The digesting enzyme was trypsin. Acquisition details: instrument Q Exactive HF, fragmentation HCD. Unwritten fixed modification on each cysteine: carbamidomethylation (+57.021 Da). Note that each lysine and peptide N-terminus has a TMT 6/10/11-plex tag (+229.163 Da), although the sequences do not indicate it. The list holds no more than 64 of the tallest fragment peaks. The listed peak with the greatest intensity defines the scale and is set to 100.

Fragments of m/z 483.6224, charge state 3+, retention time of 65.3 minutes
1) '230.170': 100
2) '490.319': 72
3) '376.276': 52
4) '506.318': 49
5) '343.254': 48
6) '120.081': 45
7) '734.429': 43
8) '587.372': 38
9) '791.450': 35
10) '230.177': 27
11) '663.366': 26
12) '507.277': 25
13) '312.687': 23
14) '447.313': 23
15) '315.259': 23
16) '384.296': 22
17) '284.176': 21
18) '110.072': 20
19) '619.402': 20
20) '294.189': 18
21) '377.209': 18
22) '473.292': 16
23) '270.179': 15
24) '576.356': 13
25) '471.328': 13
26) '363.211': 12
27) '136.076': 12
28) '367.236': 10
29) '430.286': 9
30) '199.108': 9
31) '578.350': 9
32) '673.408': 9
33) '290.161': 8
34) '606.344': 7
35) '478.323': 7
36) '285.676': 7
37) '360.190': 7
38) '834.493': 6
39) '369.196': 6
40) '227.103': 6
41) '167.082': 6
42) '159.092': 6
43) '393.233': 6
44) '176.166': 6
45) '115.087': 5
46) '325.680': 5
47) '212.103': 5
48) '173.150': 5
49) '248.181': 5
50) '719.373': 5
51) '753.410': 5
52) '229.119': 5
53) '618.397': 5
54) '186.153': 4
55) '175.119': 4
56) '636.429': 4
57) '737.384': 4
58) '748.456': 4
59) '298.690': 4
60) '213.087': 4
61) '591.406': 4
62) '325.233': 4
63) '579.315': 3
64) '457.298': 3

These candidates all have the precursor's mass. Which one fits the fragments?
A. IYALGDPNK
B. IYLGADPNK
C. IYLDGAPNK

It is C, IYLDGAPNK.

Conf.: confident, 99%
Peak annotations: 136.076 [imm(Y)] | 212.103 [internal PN] | 229.119 [internal LD] | 230.170 [intact tag] | 285.676 [y3-NH3++] | 294.189 [y3++] | 315.259 [a1] | 343.254 [b1] | 376.276 [y1] | 473.292 [y2-NH3] | 478.323 [a2] | 490.319 [y2] | 506.318 [b2] | 587.372 [y3] | 591.406 [a3] | 619.402 [b3] | 734.429 [b4] | 791.450 [b5]